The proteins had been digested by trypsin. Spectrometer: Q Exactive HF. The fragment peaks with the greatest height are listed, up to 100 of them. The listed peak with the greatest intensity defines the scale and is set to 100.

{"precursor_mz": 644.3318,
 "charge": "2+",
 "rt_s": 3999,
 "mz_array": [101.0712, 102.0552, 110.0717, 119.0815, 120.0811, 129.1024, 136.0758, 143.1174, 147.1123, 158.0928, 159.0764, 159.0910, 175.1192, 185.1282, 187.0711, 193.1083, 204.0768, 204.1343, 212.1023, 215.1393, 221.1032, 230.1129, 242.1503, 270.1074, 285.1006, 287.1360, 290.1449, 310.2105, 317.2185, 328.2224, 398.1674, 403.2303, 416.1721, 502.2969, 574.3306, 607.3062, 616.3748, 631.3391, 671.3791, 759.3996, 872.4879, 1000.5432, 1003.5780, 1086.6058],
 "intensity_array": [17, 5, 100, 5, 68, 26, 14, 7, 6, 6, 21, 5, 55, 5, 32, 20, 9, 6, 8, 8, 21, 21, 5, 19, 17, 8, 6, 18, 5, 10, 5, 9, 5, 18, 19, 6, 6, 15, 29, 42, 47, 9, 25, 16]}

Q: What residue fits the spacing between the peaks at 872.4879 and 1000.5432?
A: A difference of 128.0553 is observed; it matches glutamine (Q), residue mass 128.0586.

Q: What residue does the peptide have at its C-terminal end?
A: Residue: arginine (R).

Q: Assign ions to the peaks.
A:
175.1192  y1
872.4879  y7
759.3996  y6
187.0711  b2
159.0764  a2
270.1074  b3-18
502.2969  y4
101.0712  Q immonium
631.3391  y5
403.2303  y3
1000.5432  y8
290.1449  y2
158.0928  y1-17
398.1674  b4-18
102.0552  E immonium
416.1721  b4

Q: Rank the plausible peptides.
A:
- DATQLQEVLDR, high

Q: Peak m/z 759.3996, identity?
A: m/z 759.3996 represents y6, namely the last 6 residues (QEVLDR), charge 1+.

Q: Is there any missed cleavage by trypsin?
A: No site was missed.